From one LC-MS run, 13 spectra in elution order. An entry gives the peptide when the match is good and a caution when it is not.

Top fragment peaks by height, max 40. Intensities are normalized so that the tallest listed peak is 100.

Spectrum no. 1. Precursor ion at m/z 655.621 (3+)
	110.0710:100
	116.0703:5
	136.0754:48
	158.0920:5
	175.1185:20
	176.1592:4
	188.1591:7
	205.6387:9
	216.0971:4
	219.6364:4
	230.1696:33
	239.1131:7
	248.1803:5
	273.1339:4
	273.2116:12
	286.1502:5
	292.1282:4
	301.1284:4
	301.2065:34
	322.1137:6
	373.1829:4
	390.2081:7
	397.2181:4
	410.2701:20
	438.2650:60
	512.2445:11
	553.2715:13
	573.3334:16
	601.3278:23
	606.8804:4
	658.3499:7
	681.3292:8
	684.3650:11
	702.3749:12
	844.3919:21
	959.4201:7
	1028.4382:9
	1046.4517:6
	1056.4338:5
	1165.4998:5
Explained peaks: 175.12 y1 +R; 390.21 y3 +SQ; 553.27 y4 +Y; 681.33 y5 +Q; 844.39 y6 +Y; 959.42 y7 +D; 301.21 b1 +(tmt)-A; 438.27 b2 +H; 219.64 b2(2+); 601.33 b3 +Y; 702.37 b4 +T; 158.09 y1-NH3; 286.15 y2-NH3; 373.18 y3-NH3; 1028.44 y8-H3PO4; 1165.50 y9-H3PO4; 684.37 b4-H2O; 512.24 b7-H3PO4(2+); 273.21 a1; 410.27 a2; 573.33 a3; 216.10 internal SQ; 239.11 internal TH; 273.13 internal HY-CO; 292.13 internal YQ; 301.13 internal HY; 110.07 imm. H; 136.08 imm. Y; 230.17 intact tag
Possible identities:
1. (tmt)-AHYTHS(ph)DYQYSQR | 95%
2. (tmt)-AHYT(ph)HSDYQYSQR | 5%
The site of the modification is ambiguous.
Matched intensity: 89%; Taxon: Homo sapiens

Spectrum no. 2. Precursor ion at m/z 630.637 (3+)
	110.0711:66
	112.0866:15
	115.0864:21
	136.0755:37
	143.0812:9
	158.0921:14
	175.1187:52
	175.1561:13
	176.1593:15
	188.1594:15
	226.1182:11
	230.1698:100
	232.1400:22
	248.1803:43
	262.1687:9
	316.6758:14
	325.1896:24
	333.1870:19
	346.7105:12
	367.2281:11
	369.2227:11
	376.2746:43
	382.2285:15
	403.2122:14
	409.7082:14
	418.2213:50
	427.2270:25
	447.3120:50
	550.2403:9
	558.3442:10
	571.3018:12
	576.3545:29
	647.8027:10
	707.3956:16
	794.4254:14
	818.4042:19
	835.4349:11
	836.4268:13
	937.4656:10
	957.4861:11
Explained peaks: 376.27 y1 +K(tmt); 447.31 y2 +A; 576.35 y3 +E; 707.40 y4 +M; 794.43 y5 +S; 957.49 y6 +Y; 367.23 b1 +(tmt)-H; 262.17 b2(2+) +R; 558.34 y3-H2O; 325.19 b4-H3PO4(2+); 835.43 b6-H3PO4; 418.22 b6-H3PO4(2+); 110.07 imm. H; 112.09 imm. R-NH3; 136.08 imm. Y; 230.17 intact tag
Possible identities:
1. (tmt)-HRGS(ph)ADYSMEAK(tmt) | 99%
Matched intensity: 55%; Taxon: Homo sapiens

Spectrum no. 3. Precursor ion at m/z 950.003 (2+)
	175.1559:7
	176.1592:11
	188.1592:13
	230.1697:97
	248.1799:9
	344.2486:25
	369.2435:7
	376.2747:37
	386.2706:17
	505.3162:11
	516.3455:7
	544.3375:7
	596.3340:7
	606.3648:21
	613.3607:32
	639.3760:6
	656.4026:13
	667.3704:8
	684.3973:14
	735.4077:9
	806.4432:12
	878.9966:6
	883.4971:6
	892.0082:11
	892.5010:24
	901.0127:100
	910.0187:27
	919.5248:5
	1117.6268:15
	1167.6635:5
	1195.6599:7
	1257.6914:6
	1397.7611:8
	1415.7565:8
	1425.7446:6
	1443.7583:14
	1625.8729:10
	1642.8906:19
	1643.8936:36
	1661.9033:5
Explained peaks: 376.27 y1 +K(tmt); 505.32 y2 +E; 606.36 y3 +T; 735.41 y4 +E; 806.44 y5 +A; 919.52 y6 +L; 1117.63 y8 +PT; 386.27 b1 +(tmt)-R; 544.34 b3 +SA; 1257.69 y10-H3PO4; 1415.76 y12-H3PO4; 613.36 b4-H3PO4; 684.40 b5-H3PO4; 1195.66 b10-H3PO4; 1425.74 b12-H3PO4; 516.35 a3; 901.01 precursor-H3PO4(2+); 230.17 intact tag
Possible identities:
1. (tmt)-RSAS(ph)APTLAETEK(tmt) | 98%
Matched intensity: 60%; Taxon: Homo sapiens

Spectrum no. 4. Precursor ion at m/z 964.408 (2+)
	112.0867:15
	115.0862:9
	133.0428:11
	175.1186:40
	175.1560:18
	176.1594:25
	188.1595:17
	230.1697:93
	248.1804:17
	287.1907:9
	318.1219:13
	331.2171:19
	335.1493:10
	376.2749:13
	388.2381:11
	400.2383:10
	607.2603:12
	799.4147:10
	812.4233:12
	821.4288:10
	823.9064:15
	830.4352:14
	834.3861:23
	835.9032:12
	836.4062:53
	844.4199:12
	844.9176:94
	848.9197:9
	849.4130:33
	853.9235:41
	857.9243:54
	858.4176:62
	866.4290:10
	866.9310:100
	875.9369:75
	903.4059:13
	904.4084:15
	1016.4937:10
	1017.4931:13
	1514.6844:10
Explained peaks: 175.12 y1 +R; 335.15 y2 +C(cam); 607.26 y6; 834.39 y9 +GGL; 331.22 b1 +(tmt)-T; 318.12 y2-NH3; 903.41 y10-H3PO4; 1016.49 y11-H3PO4; 400.24 b2-H3PO4; 112.09 imm. R-NH3; 133.04 imm. C(cam); 230.17 intact tag
Possible identities:
1. (tmt)-TS(ph)C(cam)RLS(ph)GGLGAGSC(cam)R | 85%
Matched intensity: 26%; Taxon: Homo sapiens

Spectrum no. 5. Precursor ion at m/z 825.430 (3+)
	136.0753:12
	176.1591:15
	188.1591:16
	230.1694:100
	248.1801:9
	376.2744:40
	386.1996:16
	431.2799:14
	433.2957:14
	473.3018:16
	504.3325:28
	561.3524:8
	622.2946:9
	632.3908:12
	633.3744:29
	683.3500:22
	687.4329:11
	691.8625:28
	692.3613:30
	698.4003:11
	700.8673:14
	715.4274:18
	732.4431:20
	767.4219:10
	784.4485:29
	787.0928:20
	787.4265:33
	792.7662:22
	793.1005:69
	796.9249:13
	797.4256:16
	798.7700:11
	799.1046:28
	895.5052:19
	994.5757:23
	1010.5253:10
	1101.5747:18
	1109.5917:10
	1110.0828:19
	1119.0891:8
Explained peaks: 376.27 y1 +K(tmt); 504.33 y2 +Q; 633.37 y3 +E; 732.44 y4 +V; 895.51 y5 +Y; 994.58 y6 +V; 1109.59 y7 +D; 796.92 y11(2+); 473.30 b2 +(tmt)-SR; 715.43 b4 +IE; 698.40 b4-NH3; 784.45 b5-H3PO4; 691.86 b10-H3PO4(2+); 687.43 a4; 792.77 precursor-H3PO4(3+); 136.08 imm. Y; 230.17 intact tag; 692.36 b10-H3PO4(2+) M+1; 797.43 y11(2+) M+1
Possible identities:
1. (tmt)-SRIES(ph)PERTDVYVEQK(tmt) | 98%
Matched intensity: 56%; Taxon: Homo sapiens

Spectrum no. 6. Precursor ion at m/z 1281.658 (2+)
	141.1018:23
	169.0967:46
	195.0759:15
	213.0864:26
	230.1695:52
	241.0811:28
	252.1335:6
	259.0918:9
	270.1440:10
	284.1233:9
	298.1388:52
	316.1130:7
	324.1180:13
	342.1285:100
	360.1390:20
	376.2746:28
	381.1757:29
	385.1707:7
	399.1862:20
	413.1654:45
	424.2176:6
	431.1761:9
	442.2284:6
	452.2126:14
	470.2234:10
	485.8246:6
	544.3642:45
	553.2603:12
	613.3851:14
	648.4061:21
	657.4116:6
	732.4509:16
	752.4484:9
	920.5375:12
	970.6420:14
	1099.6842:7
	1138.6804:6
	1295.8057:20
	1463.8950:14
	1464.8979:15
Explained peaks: 376.27 y1 +K(tmt); 544.36 y3 +PA; 259.09 b2 +(ac)-SE; 360.14 b3 +T; 431.18 b4 +A; 613.39 y4-H3PO4; 970.64 y5-H3PO4; 1099.68 y6-H3PO4; 1295.81 y8-H3PO4; 1463.90 y10-H3PO4; 732.45 y10-H3PO4(2+); 241.08 b2-H2O; 342.13 b3-H2O; 413.17 b4-H2O; 141.10 internal AP-CO; 169.10 internal AP; 252.13 internal TAP-H2O; 270.14 internal TAP; 298.14 internal PAE; 399.19 internal ETAP; 470.22 internal PAETA; 230.17 intact tag; 1464.90 y10-H3PO4 M+1
Possible identities:
1. (ac)-SETAPAETATPAPVEK(tmt)S(ph)PAK(tmt) | 99%
Matched intensity: 75%; Taxon: Homo sapiens

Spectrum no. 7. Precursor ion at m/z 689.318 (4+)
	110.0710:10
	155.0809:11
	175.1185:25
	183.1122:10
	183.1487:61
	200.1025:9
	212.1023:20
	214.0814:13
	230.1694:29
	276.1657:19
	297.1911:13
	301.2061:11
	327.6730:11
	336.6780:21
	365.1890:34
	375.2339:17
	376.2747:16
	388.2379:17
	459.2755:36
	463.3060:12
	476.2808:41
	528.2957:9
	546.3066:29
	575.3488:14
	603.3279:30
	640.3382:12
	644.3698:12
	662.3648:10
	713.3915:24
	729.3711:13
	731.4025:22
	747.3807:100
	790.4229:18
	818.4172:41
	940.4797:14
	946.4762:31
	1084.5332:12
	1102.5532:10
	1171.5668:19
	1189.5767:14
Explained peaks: 175.12 y1 +R; 276.17 y2 +T; 375.23 y3 +V; 476.28 y4 +T; 575.35 y5 +V; 301.21 b1 +(tmt)-A; 388.24 b2 +S; 459.28 b3 +A; 546.31 b4 +S; 603.33 b5 +G; 747.38 b7 +SG; 818.42 b8 +A; 946.48 b9 +Q; 644.37 y6-H3PO4; 731.40 y7-H3PO4; 528.30 b4-H2O; 729.37 b7-H2O; 790.42 a8; 155.08 internal GP; 200.10 internal AQ; 212.10 internal GGP; 230.17 intact tag
Possible identities:
1. (tmt)-ASASGSGAQVGGPISS(ph)GSSASS(ph)VTVTR | 25%
2. (tmt)-ASASGSGAQVGGPISSGS(ph)SASS(ph)VTVTR | 25%
3. (tmt)-ASASGSGAQVGGPISSGSS(ph)ASS(ph)VTVTR | 25%
4. (tmt)-ASASGSGAQVGGPIS(ph)SGSSASS(ph)VTVTR | 20%
The site of the modification is ambiguous.
Taxon: Homo sapiens

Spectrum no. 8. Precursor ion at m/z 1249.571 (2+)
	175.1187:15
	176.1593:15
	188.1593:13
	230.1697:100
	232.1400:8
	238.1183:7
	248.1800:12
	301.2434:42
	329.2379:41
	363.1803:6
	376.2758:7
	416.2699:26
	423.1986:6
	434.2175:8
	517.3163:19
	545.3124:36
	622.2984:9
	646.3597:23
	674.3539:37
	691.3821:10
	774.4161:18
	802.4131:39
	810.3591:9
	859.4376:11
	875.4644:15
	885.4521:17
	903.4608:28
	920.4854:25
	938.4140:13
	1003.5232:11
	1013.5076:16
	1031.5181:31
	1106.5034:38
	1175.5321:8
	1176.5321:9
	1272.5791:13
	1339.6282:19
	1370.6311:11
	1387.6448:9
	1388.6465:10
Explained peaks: 175.12 y1 +R; 232.14 y2 +G; 363.18 y3 +M; 434.22 y4 +A; 622.30 y6 +ST; 810.36 y8 +GM; 938.41 y10 +GA; 1106.50 y12 +PA; 329.24 b1 +(tmt)-V; 416.27 b2 +S; 545.31 b3 +E; 674.35 b4 +E; 802.41 b5 +Q; 903.46 b6 +T; 1031.52 b7 +Q; 1175.53 y13-H3PO4; 1272.58 y14-H3PO4; 885.45 b6-H2O; 1013.51 b7-H2O; 301.24 a1; 517.32 a3; 646.36 a4; 774.42 a5; 875.46 a6; 1003.52 a7; 230.17 intact tag; 1176.53 y13-H3PO4 M+1
Possible identities:
1. (tmt)-VSEEQTQPPS(ph)PAGAGMSTAMGR | 99%
Matched intensity: 81%; Taxon: Homo sapiens

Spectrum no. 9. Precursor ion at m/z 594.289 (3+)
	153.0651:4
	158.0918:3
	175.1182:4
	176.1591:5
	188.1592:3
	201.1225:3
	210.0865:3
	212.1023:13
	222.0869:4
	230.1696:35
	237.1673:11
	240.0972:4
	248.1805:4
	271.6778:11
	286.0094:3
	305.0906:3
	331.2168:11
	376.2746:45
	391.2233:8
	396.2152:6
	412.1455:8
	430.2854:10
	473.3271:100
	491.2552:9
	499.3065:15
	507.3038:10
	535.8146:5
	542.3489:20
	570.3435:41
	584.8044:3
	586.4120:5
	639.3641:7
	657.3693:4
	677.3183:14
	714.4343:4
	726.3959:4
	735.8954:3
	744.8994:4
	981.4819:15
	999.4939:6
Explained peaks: 376.27 y1 +K(tmt); 473.33 y2 +P; 237.17 y2(2+); 586.41 y3 +L; 331.22 b1 +(tmt)-T; 430.29 b2 +V; 499.31 b3-H3PO4; 570.34 b4-H3PO4; 657.37 b5-H3PO4; 230.17 intact tag
Possible identities:
1. (tmt)-TVS(ph)ASS(ph)TGDLPK(tmt) | 50%
2. (tmt)-TVS(ph)ASST(ph)GDLPK(tmt) | 40%
The site of the modification is ambiguous.
Taxon: Homo sapiens

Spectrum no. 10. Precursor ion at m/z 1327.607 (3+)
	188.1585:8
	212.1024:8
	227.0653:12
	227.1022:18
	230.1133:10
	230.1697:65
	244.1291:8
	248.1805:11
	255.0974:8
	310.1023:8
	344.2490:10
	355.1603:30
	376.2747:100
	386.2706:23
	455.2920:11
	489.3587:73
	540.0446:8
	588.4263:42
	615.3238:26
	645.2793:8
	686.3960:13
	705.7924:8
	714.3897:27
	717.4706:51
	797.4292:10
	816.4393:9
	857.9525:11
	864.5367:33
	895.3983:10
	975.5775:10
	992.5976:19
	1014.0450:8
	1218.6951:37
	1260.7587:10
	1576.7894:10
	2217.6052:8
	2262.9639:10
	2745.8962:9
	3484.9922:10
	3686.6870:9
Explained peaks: 376.27 y1 +K(tmt); 489.36 y2 +I; 588.43 y3 +V; 717.47 y4 +E; 864.54 y5 +F; 992.60 y6 +Q; 1218.70 y8 +PE; 1576.79 y11 +QDD; 386.27 b1 +(tmt)-R; 975.58 y6-NH3; 615.32 b3-H3PO4; 714.39 b4-H3PO4; 895.40 b5-H2O; 212.10 internal TQ-H2O; 227.10 internal PE; 230.11 internal TQ; 355.16 internal PEQ; 230.17 intact tag
Possible identities:
1. (tmt)-RC(cam)S(ph)VTSM(ox)ESTVSS(ph)GTQTTVQDDPEQFEVIK(tmt) | 10%
2. (tmt)-RC(cam)S(ph)VTSM(ox)ESTVS(ph)SGTQTTVQDDPEQFEVIK(tmt) | 10%
3. (tmt)-RC(cam)S(ph)VT(ph)SM(ox)ESTVSSGTQTTVQDDPEQFEVIK(tmt) | 10%
4. (tmt)-RC(cam)S(ph)VTSM(ox)ESTVSSGTQT(ph)TVQDDPEQFEVIK(tmt) | 5%
The site of the modification is ambiguous.

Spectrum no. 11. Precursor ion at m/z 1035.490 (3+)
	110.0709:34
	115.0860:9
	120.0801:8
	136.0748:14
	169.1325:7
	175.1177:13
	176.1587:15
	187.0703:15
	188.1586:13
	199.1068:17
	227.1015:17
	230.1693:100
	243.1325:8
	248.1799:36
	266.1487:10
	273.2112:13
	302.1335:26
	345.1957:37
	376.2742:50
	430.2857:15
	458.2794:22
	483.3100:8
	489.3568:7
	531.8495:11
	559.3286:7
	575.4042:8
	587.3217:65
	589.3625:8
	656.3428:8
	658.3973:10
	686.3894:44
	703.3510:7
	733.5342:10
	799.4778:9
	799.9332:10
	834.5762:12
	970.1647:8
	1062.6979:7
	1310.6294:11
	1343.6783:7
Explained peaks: 376.27 y1 +K(tmt); 733.53 y2 +K(tmt); 834.58 y3 +T; 1062.70 y5 +EV; 531.85 y5(2+); 589.36 y6(2+) +D; 799.93 y9(2+) +YEE; 345.20 b1 +(tmt)-D; 458.28 b2 +I; 587.32 b3 +E; 686.39 b4 +V; 799.48 b5 +L; 430.29 a2; 559.33 a3; 658.40 a4; 243.13 internal IE; 136.07 imm. Y; 230.17 intact tag
Possible identities:
1. (tmt)-DIEVLS(ph)EDT(ph)DYEEDEVTK(tmt)K(tmt) | 85%
2. (tmt)-DIEVLS(ph)EDTDY(ph)EEDEVTK(tmt)K(tmt) | 10%
The site of the modification is ambiguous.
Matched intensity: 60%; Taxon: Homo sapiens

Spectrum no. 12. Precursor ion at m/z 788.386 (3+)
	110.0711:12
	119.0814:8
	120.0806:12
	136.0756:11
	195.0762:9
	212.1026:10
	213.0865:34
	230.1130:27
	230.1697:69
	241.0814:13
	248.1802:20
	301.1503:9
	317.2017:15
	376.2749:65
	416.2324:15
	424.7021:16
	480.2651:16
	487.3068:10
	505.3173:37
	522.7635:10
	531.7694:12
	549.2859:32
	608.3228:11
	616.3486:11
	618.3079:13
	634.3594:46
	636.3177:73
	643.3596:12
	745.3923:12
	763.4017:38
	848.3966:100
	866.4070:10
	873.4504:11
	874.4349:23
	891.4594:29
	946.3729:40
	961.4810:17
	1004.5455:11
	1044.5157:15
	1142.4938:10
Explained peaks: 376.27 y1 +K(tmt); 505.32 y2 +E; 634.36 y3 +E; 763.40 y4 +E; 891.46 y5 +Q; 1004.55 y6 +I; 317.20 b1 +(tmt)-S; 480.27 b2 +Y; 946.37 b6; 487.31 y2-H2O; 616.35 y3-H2O; 745.39 y4-H2O; 873.45 y5-H2O; 874.43 y5-NH3; 549.29 b3-H2O; 636.32 b4-H3PO4; 848.40 b6-H3PO4; 961.48 b7-H3PO4; 1142.49 b8-H2O; 212.10 internal TQ-H2O; 213.09 internal PD; 230.11 internal TQ; 301.15 internal TQA; 136.08 imm. Y; 230.17 intact tag
Possible identities:
1. (tmt)-SYSS(ph)PDITQAIQEEEK(tmt) | 50%
2. (tmt)-SYS(ph)SPDITQAIQEEEK(tmt) | 45%
The site of the modification is ambiguous.
Taxon: Homo sapiens

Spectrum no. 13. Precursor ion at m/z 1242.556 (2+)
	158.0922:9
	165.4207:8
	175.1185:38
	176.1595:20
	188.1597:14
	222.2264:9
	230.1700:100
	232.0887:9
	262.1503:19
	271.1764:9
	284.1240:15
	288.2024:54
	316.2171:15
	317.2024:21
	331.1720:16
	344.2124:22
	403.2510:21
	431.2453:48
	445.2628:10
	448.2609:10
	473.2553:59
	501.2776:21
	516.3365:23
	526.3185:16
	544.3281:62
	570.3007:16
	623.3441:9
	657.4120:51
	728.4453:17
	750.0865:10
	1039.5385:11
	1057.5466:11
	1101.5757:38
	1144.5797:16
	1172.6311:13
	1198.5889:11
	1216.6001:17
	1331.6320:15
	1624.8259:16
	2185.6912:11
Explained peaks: 175.12 y1 +R; 262.15 y2 +S; 344.21 b1 +(tmt)-N; 431.25 b2 +S; 544.33 b3 +L; 657.41 b4 +L; 728.45 b5 +A; 158.09 y1-NH3; 331.17 y3-H3PO4; 501.28 y5-H3PO4; 526.32 b3-H2O; 316.22 a1; 403.25 a2; 516.34 a3; 230.17 intact tag
Possible identities:
1. (tmt)-NSLLAGGDDDT(ph)MSVISGIS(ph)SR | 40%
2. (tmt)-NSLLAGGDDDTMSVIS(ph)GIS(ph)SR | 25%
3. (tmt)-NSLLAGGDDDTMS(ph)VISGIS(ph)SR | 15%
4. (tmt)-NSLLAGGDDDT(ph)MSVISGISS(ph)R | 5%
The site of the modification is ambiguous.

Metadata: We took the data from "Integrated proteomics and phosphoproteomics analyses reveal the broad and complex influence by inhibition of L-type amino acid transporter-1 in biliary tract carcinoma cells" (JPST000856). The sample was sourced from Homo sapiens. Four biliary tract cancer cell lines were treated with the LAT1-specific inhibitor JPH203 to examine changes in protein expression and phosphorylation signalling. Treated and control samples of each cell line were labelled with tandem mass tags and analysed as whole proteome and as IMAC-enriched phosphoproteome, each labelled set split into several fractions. The peptides come from proteins digested with trypsin. The data come from Q Exactive.